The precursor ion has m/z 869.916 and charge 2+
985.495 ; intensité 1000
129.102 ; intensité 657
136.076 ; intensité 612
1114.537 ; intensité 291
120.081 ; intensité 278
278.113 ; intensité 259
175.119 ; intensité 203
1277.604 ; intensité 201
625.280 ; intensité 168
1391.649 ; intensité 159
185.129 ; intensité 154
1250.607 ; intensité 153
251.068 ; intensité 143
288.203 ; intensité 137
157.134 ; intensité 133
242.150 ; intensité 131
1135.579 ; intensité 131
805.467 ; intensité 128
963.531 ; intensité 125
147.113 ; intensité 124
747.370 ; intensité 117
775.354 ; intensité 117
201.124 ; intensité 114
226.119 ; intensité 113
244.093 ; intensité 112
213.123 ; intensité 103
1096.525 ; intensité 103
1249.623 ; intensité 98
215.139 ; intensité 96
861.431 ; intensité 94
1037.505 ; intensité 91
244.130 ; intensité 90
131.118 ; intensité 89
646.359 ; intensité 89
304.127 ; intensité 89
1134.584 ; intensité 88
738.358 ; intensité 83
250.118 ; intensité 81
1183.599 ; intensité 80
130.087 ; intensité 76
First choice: ALYNYEPINEDELR
Confidence in the match: 0.99
PTMs: none
Formula: C77H115N19O27
Monoisotopic mass: 1737.8210 Da
Cleavages seen: 8 of 13
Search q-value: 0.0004
Measured neutral mass: 1737.817 Da
Interpreted peaks:
* 136.076 = immonium Y
* 157.134 = a2
* 175.119 = y1
* 185.129 = b2
* 244.093 = internal NE
* 250.118 = internal YN-CO
* 278.113 = internal YN
* 288.203 = y2
* 775.354 = y6
* 985.495 = y8
* 1096.525 = y9-H2O
* 1114.537 = y9
* 1277.604 = y10
* 1391.649 = y11

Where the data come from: Organism(s): Pocillopora acuta. Conditions of this sample: material: whole larvae (pool of 10); time: planula larva. The proteins underwent trypsin digestion. Data were collected with HCD fragmentation on Q Exactive HF.